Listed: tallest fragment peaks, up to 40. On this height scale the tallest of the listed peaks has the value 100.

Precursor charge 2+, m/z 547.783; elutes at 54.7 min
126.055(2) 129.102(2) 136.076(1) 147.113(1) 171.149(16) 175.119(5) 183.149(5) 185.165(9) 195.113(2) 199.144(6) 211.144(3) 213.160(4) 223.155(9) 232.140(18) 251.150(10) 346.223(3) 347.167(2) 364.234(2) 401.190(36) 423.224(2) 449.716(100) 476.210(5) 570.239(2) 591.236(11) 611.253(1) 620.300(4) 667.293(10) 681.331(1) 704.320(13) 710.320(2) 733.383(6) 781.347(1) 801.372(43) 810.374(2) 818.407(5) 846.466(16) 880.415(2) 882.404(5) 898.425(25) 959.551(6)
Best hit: VLTAVEM[Oxidation]GMK
Probability: 0.45
Other possibilities: VLTAVEMGM[Oxidation]K [0.40]
The doubt is over which residue is modified.
Labelled peaks under the best match:
| m/z | ion |
|---|---|
| 129.102 | y1-H2O |
| 147.113 | y1 |
| 185.165 | a2 |
| 213.160 | b2 |
| 611.253 | y5 |
| 710.320 | y6 |
| 818.407 | y8-CH4SO |
| 882.404 | y8 |

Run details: The sample material stems from Homo sapiens. The study asks how acute myeloid leukemia cells become resistant to venetoclax and gilteritinib, with RAS pathway stimulation as the suspected cause. Kinome profiling by multiplexed kinase inhibitor bead enrichment compared MOLM-14 cells with wild type or G12C-mutant NRAS, either treatment-naive or venetoclax resistant. Sample details: strain: MOLM-14; material: cells; genotype: NRAS G12C; extract: multiplexed kinase inhibitor bead enrichment. Proteins were subjected to digestion with trypsin. Instrument and fragmentation method: Q Exactive HF, HCD.